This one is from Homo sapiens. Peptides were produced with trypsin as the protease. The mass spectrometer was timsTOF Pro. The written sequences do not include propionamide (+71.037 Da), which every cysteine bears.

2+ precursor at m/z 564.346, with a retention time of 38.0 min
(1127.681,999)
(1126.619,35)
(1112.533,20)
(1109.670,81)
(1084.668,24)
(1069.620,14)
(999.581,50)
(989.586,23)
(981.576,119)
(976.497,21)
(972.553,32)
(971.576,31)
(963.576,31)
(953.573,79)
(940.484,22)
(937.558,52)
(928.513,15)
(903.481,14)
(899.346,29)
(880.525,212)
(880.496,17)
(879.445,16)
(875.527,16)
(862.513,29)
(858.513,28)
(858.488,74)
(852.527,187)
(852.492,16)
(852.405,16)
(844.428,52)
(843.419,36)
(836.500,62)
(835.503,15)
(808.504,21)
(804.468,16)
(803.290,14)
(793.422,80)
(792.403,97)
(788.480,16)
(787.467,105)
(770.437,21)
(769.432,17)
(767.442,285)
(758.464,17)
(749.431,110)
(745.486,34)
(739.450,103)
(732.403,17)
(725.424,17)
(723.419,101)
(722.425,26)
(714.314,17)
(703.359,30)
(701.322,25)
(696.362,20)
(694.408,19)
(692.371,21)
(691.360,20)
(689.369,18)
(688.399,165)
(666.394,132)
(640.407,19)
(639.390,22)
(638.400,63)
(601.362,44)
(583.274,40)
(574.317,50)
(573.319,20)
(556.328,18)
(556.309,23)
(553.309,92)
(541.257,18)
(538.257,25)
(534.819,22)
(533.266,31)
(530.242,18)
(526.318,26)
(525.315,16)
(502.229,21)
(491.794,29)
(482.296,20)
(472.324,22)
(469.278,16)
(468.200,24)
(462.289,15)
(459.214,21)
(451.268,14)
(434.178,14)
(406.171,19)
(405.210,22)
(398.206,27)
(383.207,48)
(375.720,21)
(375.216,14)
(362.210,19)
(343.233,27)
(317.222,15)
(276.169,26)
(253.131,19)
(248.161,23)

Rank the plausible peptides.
{"RPELGLTLTK": "confident"}

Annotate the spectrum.
y2 +TK = 248.161; y4 +TL = 462.289; y7 +LGL = 745.486; y9 +PE = 971.576; b3 +RPE = 383.207; b5 +LG = 553.309; b6 +L = 666.394; b7 +T = 767.442; b8 +L = 880.525; b9 +T = 981.576; y3-H2O = 343.233; y9-H2O = 953.573; b7-H2O = 749.431; b7-H2O(2+) = 375.216; b8-H2O = 862.513; a5 = 525.315; a6 = 638.400; a7 = 739.450; a8 = 852.527; precursor = 1127.681